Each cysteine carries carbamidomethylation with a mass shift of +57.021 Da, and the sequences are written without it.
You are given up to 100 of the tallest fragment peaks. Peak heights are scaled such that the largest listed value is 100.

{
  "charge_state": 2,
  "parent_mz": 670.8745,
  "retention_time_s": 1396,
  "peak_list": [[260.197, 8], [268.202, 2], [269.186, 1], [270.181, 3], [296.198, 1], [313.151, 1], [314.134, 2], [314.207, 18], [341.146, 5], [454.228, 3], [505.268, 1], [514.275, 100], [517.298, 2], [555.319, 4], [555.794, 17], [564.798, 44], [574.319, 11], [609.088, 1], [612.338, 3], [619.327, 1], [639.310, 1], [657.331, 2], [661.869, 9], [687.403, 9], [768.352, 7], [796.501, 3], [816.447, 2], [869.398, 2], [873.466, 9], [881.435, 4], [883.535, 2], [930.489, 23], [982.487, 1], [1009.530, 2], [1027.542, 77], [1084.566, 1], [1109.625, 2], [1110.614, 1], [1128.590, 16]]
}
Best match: VLTPGGELGGAELK [high]
Error: -0.2 ppm
Explained intensity: 90%
Bonds covered: 9 of 13
From protein: DNA gyrase subunit B (gyrB, O33367)
Residues: 577-590
Organism: Myxococcus xanthus
Order not fixed by the main ion series: V1-L2, G10-E12, L13-K14
Peaks accounted for: y(2)+ = 260.197 | b(3)-H2O+ = 296.198 | TPGG internal = 313.151 | b(3)+ = 314.207 | PGGE internal = 341.146 | PGGEL internal = 454.228 | y(11)-H2O++ = 505.268 | y(11)++ = 514.275 | y(5)+ = 517.298 | y(12)-H2O++ = 555.794 | y(12)++ = 564.798 | y(6)+ = 574.319 | y(13)-H2O++ = 612.338 | precursor-H2O++ = 661.869 | y(7)+ = 687.403 | y(8)+ = 816.447 | y(9)+ = 873.466 | y(10)+ = 930.489 | y(11)-H2O+ = 1009.530 | y(11)+ = 1027.542 | y(12)+ = 1128.590

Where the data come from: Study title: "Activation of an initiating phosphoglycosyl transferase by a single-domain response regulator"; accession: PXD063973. In terms of species, the sample is from Myxococcus xanthus DK 1622. The sample: strain: DK1622 background; material: cells. The digest was prepared with trypsin. Spectra from Orbitrap Exploris 480, fragmentation method HCD.